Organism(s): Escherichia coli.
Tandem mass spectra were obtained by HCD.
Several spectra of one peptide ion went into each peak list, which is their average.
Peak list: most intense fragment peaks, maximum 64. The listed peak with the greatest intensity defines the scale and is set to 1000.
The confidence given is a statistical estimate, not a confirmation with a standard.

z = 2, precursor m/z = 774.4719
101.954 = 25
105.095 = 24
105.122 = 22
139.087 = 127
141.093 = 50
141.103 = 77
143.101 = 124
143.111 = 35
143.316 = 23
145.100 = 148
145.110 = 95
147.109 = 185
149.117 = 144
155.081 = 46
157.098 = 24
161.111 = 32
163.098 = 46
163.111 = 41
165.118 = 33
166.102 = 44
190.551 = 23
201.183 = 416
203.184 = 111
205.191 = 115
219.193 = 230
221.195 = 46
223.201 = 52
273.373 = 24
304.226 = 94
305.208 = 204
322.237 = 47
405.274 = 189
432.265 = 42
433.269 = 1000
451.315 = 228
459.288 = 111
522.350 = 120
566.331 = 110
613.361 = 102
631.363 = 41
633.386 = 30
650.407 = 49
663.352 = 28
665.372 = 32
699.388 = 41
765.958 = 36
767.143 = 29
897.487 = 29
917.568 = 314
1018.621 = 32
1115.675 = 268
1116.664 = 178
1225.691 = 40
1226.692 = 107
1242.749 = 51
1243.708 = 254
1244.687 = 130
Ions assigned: 155.08 = int PG, 305.21 = whole tag, 405.27 = a1, 433.27 = b1, 451.32 = y1, 459.29 = y6 2+, 522.35 = y2, 613.36 = b3-H2O, 631.36 = b3, 633.39 = y3-NH3, 650.41 = y3, 765.96 = parent-NH3 2+, 917.57 = y6, 1018.62 = y7, 1115.68 = y8, 1116.66 = y8 isotope
Likeliest peptide: [iTRAQ8plex]-QPTPGIQAK[iTRAQ8plex] (99%)
Modifications: an iTRAQ 8-plex tag on the N-terminus and an iTRAQ 8-plex tag on K9 | Molecular formula: C55[13C]14H118N18[15N]2O19 | Cleavages seen: 6 of 8 | Protein's organism: Escherichia coli | Residues whose order the peaks leave open: P4-I6